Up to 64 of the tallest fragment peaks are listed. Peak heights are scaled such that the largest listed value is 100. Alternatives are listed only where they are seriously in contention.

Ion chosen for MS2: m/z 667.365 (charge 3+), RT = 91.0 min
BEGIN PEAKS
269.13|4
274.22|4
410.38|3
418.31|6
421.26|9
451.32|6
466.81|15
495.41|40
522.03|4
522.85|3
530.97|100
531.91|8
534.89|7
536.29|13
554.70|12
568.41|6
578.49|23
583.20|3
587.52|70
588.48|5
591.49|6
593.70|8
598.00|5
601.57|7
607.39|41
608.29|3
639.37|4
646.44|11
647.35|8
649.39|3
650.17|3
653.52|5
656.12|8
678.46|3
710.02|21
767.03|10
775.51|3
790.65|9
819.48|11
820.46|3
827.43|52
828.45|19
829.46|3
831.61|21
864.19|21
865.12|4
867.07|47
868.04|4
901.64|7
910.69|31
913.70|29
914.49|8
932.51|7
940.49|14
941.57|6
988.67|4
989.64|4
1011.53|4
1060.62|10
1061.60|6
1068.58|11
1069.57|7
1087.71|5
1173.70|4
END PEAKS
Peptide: (+304.21)-ITGDQLGALYQDFVR
Estimated confidence: 99%
Monoisotopic mass: 1999.0699 Da
Backbone bonds with an ion: 10 of 14
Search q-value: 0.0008
Protein match: Gamma-enolase (ENO2, P09104)
Precursor neutral mass: 1999.073 Da
Termini: one end was not made by the enzyme
Order not fixed by the main ion series: T2-Q5, Y10-Q11
Annotated peaks: y2 = 274.22 | y3 = 421.26 | y4 = 536.29 | y6 = 827.43 | y7 = 940.49 | y8 = 1011.53 | y9 = 1068.58 | y9++ = 534.89 | y10++ = 591.49 | b1 = 418.31 | b5 = 819.48 | b6 = 932.51 | b6++ = 466.81 | b7++ = 495.41 | b8 = 1060.62 | b8++ = 530.97 | b9 = 1173.70 | b9++ = 587.52 | b12++ = 790.65 | b13++ = 864.19 | b14++ = 913.70 | b9-H2O++ = 578.49 | y11-H2O++ or y5-H2O = 646.44 | b5 iso1 = 820.46 | y6 iso1 = 828.45 | y7 iso1 = 941.57 | b8 iso1 = 1061.60 | y9 iso1 = 1069.57

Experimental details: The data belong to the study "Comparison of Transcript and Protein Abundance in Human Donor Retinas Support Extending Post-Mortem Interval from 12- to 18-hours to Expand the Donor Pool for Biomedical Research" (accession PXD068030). Sampled organism(s): Homo sapiens. The digestion used trypsin. Recorded with CID fragmentation (instrument: Orbitrap Eclipse). Expect fragment mass errors of up to 0.5 m/z.